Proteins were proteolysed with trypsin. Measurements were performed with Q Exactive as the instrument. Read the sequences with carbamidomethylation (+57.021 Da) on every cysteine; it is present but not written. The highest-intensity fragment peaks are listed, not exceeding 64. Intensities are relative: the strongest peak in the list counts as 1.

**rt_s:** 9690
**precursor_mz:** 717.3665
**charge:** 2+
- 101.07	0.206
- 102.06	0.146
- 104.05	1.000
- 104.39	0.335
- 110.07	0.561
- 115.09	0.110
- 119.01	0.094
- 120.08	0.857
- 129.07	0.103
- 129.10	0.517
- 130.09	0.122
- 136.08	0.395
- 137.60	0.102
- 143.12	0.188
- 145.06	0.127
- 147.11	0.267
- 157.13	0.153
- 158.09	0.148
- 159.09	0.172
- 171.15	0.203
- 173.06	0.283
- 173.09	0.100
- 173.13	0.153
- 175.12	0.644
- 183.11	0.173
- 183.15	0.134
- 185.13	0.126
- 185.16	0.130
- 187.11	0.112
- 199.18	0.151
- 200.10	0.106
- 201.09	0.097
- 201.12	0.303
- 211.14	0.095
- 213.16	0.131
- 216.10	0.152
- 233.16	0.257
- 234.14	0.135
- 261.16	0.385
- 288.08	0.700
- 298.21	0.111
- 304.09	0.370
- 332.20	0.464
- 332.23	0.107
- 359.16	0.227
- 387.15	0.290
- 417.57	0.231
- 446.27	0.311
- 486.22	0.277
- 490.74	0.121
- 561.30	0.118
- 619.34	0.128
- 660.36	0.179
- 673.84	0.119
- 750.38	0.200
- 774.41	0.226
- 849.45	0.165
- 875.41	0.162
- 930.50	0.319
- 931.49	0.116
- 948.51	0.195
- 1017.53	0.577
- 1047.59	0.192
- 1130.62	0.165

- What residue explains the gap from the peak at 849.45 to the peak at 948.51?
  That is a gap of 99.06, so it matches valine (V) (residue mass 99.07).

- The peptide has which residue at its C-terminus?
  K = lysine.

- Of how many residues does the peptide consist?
  Length: 15 residues.

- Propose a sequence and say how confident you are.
  DGDVVVVMGAGSISK (99%)

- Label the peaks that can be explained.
  104.05 -> immonium M, 129.10 -> y1-H2O, 130.09 -> y1-NH3, 145.06 -> a2, 147.11 -> y1, 173.06 -> b2, 216.10 -> internal AGS, 234.14 -> y2, 288.08 -> b3, 298.21 -> internal VVV, 359.16 -> a4, 387.15 -> b4, 486.22 -> b5, 619.34 -> y7, 750.38 -> y8, 849.45 -> y9, 930.50 -> y10-H2O, 931.49 -> y10-NH3, 948.51 -> y10, 1047.59 -> y11
Probable second peptide in the scan: DGMLSGVNVDATVR, charge 2, m/z 717.36; its peaks: 175.12 -> y1, 304.09 -> b3, 446.27 -> y4, 561.30 -> y5, 660.36 -> y6, 774.41 -> y7, 1017.53 -> y10, 1130.62 -> y11